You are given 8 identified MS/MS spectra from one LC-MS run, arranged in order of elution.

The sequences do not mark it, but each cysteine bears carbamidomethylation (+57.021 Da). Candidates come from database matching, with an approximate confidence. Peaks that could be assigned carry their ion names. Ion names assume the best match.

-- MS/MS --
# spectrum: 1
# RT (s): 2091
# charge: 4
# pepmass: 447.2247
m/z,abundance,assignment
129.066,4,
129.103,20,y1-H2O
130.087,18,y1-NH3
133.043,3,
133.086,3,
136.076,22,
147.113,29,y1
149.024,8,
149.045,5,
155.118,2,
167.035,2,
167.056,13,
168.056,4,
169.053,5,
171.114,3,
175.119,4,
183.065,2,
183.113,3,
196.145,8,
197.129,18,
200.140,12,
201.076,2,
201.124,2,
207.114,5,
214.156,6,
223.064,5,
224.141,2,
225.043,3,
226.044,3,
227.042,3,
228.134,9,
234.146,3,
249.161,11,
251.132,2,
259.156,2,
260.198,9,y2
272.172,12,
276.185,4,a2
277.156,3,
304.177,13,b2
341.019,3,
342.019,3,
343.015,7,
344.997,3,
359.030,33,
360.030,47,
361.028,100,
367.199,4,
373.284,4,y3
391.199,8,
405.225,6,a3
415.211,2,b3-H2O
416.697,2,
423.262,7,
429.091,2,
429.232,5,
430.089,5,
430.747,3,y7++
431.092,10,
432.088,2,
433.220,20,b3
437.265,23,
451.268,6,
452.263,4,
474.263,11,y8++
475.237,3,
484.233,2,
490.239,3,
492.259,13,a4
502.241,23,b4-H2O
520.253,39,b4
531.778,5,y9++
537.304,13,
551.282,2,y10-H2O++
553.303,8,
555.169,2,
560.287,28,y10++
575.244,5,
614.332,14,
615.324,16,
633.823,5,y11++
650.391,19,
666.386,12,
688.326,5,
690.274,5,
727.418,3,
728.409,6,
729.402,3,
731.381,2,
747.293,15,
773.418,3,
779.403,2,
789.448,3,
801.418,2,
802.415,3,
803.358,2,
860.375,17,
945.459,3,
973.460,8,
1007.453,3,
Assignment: RFESFGDSSREDLIK
Reliability: confident
Formula: C77H120N22O27
Mass error: +0.2 ppm
Intensity explained: 28%
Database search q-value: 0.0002

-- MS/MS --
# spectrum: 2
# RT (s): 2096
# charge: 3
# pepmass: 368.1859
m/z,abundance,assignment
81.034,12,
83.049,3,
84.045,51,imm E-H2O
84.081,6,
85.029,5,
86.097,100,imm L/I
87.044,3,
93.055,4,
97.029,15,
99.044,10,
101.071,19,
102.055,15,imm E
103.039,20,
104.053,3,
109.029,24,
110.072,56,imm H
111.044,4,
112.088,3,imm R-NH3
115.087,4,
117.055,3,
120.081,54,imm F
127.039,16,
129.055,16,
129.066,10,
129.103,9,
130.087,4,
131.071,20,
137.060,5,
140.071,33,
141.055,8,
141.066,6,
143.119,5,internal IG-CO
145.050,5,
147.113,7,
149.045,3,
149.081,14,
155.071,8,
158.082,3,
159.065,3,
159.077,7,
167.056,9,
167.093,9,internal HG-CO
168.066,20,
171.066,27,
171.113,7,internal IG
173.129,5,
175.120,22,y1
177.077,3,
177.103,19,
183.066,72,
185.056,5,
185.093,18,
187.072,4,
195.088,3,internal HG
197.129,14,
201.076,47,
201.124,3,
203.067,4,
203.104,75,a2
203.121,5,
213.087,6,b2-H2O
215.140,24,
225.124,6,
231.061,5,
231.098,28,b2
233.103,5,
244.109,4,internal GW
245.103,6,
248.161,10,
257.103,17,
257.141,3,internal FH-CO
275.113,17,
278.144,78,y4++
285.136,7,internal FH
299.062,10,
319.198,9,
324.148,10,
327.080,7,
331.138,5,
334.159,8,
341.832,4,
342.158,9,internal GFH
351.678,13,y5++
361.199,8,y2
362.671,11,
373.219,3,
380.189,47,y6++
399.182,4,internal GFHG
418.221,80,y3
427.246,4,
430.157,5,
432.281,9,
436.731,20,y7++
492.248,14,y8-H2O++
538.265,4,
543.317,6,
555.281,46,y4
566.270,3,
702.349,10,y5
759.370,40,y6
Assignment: TEIGFHGWR
Reliability: confident
Formula: C51H71N15O13
Mass error: +0.3 ppm
Intensity explained: 52%
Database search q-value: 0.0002

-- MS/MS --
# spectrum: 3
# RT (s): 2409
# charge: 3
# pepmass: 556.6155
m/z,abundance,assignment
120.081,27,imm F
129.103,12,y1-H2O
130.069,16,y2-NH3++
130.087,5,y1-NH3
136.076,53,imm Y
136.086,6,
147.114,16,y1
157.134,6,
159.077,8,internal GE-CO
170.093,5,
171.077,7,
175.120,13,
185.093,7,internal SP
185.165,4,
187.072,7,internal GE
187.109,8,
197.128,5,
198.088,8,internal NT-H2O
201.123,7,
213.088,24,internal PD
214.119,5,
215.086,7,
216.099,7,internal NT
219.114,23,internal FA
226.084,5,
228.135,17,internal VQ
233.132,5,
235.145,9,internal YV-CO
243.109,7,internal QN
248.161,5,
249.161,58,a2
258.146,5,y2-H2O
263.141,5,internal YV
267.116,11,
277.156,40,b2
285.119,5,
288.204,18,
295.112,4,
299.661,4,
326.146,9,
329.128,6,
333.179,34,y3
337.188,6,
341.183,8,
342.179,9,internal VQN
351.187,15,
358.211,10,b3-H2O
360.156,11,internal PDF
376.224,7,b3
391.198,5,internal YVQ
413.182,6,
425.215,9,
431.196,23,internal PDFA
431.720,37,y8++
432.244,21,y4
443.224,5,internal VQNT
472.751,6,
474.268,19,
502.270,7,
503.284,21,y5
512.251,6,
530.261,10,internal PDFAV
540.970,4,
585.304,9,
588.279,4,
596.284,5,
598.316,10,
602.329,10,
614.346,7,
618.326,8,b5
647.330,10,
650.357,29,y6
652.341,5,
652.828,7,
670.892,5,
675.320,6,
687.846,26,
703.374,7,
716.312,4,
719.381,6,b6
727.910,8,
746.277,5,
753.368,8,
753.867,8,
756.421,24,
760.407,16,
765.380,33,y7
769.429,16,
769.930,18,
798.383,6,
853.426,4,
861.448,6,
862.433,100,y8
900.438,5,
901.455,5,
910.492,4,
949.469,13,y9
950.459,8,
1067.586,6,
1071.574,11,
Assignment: LYVQNTSPDFAVGEK
Reliability: confident
Formula: C75H114N18O25
Mass error: +2.6 ppm
Intensity explained: 59%
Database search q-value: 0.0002

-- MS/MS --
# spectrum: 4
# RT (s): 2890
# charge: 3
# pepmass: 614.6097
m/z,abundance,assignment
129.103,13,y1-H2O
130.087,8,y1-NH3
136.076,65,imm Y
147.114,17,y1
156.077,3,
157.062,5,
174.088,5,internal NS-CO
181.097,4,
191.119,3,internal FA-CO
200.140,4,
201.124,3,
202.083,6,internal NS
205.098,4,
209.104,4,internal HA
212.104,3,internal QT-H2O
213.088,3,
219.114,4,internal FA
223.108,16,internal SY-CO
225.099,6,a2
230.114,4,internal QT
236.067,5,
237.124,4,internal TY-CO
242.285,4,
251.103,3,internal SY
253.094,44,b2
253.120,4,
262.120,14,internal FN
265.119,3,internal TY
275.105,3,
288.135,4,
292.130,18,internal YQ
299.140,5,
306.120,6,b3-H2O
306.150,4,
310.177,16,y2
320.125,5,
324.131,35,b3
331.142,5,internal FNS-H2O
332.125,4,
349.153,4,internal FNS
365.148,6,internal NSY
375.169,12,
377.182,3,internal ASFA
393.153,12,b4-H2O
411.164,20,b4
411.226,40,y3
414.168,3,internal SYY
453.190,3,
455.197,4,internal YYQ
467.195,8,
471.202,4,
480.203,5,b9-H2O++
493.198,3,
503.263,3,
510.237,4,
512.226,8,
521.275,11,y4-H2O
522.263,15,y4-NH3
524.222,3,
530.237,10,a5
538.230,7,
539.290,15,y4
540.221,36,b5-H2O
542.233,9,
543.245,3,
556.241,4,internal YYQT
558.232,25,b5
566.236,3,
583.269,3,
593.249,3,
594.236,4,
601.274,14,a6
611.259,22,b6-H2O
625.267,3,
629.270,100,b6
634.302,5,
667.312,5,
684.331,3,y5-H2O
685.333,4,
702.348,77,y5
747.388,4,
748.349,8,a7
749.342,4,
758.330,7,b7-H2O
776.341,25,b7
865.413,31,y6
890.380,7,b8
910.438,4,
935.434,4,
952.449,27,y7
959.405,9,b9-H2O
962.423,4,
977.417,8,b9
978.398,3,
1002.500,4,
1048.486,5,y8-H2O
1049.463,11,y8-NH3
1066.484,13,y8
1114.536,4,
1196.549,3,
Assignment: DHASFAFNSYYQTYK
Reliability: confident
Formula: C86H112N20O26
Mass error: +0.9 ppm
Intensity explained: 82%
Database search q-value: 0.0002

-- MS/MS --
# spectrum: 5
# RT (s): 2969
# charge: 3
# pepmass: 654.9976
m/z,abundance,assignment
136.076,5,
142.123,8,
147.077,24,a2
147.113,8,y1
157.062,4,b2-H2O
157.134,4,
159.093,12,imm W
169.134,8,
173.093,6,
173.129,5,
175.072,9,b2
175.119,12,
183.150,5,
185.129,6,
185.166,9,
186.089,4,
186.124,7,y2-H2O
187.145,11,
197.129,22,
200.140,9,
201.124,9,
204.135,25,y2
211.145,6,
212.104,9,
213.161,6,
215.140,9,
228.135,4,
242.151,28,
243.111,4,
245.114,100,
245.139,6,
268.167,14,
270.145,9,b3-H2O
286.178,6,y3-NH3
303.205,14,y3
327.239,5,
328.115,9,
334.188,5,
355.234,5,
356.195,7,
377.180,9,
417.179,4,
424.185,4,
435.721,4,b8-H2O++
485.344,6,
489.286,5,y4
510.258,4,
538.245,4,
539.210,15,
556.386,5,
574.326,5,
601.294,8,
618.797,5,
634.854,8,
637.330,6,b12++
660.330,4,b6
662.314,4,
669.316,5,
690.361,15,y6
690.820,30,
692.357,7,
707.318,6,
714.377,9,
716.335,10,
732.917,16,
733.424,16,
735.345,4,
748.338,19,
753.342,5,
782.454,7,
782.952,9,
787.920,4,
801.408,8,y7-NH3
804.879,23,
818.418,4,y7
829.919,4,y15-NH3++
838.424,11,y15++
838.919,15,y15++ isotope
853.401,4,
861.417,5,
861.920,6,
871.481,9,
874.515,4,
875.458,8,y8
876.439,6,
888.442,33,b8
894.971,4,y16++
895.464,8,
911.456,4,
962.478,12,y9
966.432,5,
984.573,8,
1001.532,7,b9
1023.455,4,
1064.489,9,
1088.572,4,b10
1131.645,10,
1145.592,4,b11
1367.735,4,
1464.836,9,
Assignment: SSLTDRIDISGQNSWVGK
Reliability: fairly confident
Formula: C83H135N25O30
Mass error: -4.9 ppm
Intensity explained: 28%
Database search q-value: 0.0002

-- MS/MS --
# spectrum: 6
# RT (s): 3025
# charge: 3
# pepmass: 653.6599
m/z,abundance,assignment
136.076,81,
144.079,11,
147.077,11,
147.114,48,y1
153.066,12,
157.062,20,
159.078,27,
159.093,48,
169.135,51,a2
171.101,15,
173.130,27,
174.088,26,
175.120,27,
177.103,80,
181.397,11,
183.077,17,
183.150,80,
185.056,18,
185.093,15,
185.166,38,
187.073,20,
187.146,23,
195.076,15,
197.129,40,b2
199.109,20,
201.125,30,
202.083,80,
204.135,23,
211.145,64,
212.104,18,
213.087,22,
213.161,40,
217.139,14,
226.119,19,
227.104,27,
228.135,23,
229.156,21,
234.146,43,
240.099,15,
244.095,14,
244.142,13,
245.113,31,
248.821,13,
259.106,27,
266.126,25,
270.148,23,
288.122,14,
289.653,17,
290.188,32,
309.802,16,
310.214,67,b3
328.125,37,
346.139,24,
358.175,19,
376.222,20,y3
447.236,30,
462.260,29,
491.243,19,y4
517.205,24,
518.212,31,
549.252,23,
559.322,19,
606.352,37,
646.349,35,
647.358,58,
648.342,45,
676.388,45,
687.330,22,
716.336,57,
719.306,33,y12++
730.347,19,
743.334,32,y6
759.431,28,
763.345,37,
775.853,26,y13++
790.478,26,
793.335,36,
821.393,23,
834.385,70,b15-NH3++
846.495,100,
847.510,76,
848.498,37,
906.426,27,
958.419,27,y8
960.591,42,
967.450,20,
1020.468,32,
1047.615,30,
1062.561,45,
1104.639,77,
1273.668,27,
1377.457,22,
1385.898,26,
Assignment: VPLVLMNSFNTHDDTQK
Reliability: fairly confident
Formula: C85H135N23O28S
Mass error: +0.6 ppm
Intensity explained: 14%
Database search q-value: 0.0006
Probable second peptide in the scan: NSGSLGLTLDLSK, 2+, precursor 652.86. Ions: 202.083 b2, 234.146 y2, 259.106 b3, 346.139 b4, 462.260 y4, 676.388 y6, 846.495 y8

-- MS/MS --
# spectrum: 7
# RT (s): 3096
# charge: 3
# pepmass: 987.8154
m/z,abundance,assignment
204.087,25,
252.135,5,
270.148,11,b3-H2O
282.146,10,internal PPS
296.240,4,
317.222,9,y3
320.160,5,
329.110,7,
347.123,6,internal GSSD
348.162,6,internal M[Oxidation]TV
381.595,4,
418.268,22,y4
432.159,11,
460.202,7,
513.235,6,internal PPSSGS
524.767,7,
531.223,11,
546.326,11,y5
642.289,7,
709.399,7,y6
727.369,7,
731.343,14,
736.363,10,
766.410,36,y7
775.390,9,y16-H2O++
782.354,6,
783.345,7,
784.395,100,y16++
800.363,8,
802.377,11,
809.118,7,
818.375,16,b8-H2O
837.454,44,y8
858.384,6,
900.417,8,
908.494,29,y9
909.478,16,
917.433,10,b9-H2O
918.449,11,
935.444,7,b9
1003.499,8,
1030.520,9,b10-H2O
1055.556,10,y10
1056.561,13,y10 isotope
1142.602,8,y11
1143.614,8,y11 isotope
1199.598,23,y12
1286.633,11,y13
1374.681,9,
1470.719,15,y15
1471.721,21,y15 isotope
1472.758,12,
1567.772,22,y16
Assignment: VSTVNSM[Oxidation]TVLGSSDPPSSGSFAAGYQTGLK
Reliability: fairly confident
Formula: C126H201N33O47S
Mass error: +5.7 ppm
Intensity explained: 67%
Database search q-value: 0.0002

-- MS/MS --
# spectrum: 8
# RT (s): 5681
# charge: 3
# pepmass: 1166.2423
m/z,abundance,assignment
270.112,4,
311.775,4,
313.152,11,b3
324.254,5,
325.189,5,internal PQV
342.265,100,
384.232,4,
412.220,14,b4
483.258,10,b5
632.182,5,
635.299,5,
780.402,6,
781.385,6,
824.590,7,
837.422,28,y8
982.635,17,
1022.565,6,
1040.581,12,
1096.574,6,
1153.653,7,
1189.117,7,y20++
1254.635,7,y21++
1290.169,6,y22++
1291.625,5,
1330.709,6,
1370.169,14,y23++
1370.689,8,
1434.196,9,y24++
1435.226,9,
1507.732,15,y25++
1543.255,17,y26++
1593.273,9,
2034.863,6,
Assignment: SPQVAFQCAMWFWNLNVRPVLDQGFGATTR
Reliability: fairly confident
Formula: C159H234N44O42S2
Mass error: +2.3 ppm
Intensity explained: 38%
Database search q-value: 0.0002

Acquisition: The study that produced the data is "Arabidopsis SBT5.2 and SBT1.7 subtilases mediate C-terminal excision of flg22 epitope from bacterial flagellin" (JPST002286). Conditions of this sample: organism: Arabidopsis thaliana; strain: Columbia; material: submerged culture medium; genotype: wild type; medium: B5 liquid medium with 1% sucrose; extract: Lys-C/trypsin digest. Protein cleavage by trypsin. Data were collected with HCD fragmentation on Q Exactive.